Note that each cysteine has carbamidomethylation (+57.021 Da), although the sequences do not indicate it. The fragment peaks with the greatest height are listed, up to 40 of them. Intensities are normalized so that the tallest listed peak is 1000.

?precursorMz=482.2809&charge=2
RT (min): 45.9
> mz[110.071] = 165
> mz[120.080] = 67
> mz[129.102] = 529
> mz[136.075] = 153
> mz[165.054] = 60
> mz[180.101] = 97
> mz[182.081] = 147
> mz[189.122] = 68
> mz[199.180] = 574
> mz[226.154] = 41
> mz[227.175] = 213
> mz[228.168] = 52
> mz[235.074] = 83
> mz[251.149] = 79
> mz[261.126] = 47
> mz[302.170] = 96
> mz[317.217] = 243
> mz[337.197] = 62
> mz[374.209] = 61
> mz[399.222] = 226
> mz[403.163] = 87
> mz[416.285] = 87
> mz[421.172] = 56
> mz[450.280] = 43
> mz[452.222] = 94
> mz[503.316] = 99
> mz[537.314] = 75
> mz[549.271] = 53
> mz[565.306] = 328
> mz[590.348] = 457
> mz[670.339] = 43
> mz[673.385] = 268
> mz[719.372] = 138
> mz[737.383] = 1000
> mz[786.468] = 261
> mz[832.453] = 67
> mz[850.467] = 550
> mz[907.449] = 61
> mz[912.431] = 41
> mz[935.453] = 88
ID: ILM(+15.99)SSVKGL [confident]
Calculated monoisotopic mass: 962.5471 Da
Explained intensity: 63%
From protein: Membralin (TMEM259, Q4ZIN3)
Explained peaks: 189.122 y2; 199.180 a2; 227.175 b2; 228.168 internal-VK; 235.074 internal-M(+15.99)S; 261.126 internal-LM(+15.99); 317.217 y3; 374.209 b3; 416.285 y4; 421.172 internal-M(+15.99)SSV; 450.280 precursor-64^2+; 503.316 y5; 590.348 y6; 673.385 y7-64; 719.372 y7-18; 737.383 y7; 786.468 y8-64; 832.453 b8; 850.467 y8

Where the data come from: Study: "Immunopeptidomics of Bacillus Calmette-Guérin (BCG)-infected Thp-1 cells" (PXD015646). Sample conditions: organism: Homo sapiens infected with Mycobacterium bovis BCG; strain: THP-1; material: macrophage-like cells (PMA-differentiated); treatment: infection with BCG-GFP; extract: HLA class I-bound peptides (W6/32 immunoprecipitation); fraction: pooled even HPLC fractions. These are peptides measured without any protease digest. Run on Orbitrap Fusion Lumos.